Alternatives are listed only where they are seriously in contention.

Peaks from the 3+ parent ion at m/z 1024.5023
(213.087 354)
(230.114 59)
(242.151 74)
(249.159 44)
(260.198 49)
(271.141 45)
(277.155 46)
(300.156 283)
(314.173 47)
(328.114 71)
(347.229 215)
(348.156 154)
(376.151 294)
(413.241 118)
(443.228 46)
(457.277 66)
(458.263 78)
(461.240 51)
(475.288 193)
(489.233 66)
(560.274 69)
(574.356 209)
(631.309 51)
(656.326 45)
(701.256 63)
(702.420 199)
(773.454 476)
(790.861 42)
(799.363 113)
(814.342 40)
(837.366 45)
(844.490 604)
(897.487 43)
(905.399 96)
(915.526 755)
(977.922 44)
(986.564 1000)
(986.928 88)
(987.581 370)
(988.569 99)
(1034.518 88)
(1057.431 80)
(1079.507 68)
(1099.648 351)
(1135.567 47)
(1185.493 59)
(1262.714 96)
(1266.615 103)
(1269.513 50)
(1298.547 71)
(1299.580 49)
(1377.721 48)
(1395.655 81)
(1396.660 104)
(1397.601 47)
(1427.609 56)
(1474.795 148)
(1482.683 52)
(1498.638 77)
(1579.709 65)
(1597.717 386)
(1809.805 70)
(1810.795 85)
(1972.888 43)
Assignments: 260.198 (y2), 347.229 (y3), 475.288 (y4), 574.356 (y5), 702.420 (y6), 773.454 (y7), 844.490 (y8), 915.526 (y9), 458.263 (y9 2+), 986.564 (y10), 1099.648 (y11), 1262.714 (y12), 1474.795 (y14), 300.156 (b3), 413.241 (b4), 656.326 (b6), 1034.518 (b9), 1135.567 (b10), 1266.615 (b11), 1395.655 (b12), 1482.683 (b13), 1597.717 (b14), 799.363 (b14 2+), 1809.805 (b16), 905.399 (b16 2+), 986.928 (b17 2+), 457.277 (y4-H2O), 1079.507 (y20-NH3 2+), 1579.709 (b14-H2O), 977.922 (b17-H2O 2+), 213.087 (internal DP), 242.151 (internal LQ), 249.159 (internal YL-CO), 271.141 (internal AAQ), 277.155 (internal YL), 314.173 (internal AEL), 328.114 (internal DPD), 376.151 (internal PDY), 443.228 (internal QVQS), 489.233 (internal PDYL), 560.274 (internal PDYLA), 631.309 (internal PDYLAA), 1396.660 (b12 isotope), 1810.795 (b16 isotope)
Candidate: VAELQDQLHTMESDPDYLAAAAQVQSLK
Estimated probability: 0.99
Lower-ranked matches: nothing close
Modified residues: none; Molecular formula: C132H211N35O47S; Error: -2.2 ppm; Intensity explained: 83%; Bond coverage: 20 of 27; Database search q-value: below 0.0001; Protein match: Chromosome segregation protein SMC (MXAN_3550, Q1D6I0); Order not fixed by the main ion series: V1-E3, Q5-D6, Q7-H9, P15-D16, L27-K28

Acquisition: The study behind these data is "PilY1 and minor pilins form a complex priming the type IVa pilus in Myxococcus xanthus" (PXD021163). The sample comes from Myxococcus xanthus DK 1622. Conditions of this sample: strain: DK1622 derivative. The protease used was trypsin. Data were collected on Q Exactive.